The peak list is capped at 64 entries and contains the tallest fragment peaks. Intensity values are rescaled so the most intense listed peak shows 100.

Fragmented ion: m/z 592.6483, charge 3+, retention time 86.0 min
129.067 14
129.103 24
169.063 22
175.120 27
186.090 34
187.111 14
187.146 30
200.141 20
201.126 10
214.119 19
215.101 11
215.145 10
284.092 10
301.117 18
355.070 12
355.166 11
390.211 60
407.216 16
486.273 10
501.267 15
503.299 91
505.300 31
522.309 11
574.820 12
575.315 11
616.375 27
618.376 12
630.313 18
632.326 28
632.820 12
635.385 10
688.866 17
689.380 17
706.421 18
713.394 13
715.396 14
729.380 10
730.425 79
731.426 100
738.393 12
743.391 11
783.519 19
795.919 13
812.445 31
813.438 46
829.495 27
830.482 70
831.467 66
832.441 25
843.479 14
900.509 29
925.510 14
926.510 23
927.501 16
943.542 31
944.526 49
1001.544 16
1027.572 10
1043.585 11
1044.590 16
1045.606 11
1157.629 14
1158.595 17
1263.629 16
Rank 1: GQDVIDFTGHALALYR (confidence 0.99)
Mods: none; Elemental formula: C80H122N22O24; Monoisotopic mass: 1774.9002 Da; Precursor mass error: +12.8 ppm; Share of listed intensity explained: 20%; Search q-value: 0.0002; Precursor neutral mass: 1774.923 Da; Cleavage: one end was not made by the enzyme
Annotation: b2-NH3 at 169.063 | y1 at 175.120 | b2 at 186.090 | b3-NH3 at 284.092 | b3 at 301.117 | y4 at 522.309 | y10 2+ at 574.820 | y11 2+ at 632.326 | y5 at 635.385 | y12 2+ at 688.866 | y6 at 706.421 | y13 2+ at 738.393 | y14 2+ at 795.919 | y7 at 843.479 | y8 at 900.509 | y9 at 1001.544 | y11 at 1263.629

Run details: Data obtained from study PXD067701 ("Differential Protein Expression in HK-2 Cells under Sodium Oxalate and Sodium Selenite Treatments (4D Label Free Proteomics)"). The sample was prepared from Homo sapiens. Sample details: strain: HK-2; material: cells. The protease used was trypsin. Acquisition details: instrument Q Exactive, fragmentation HCD.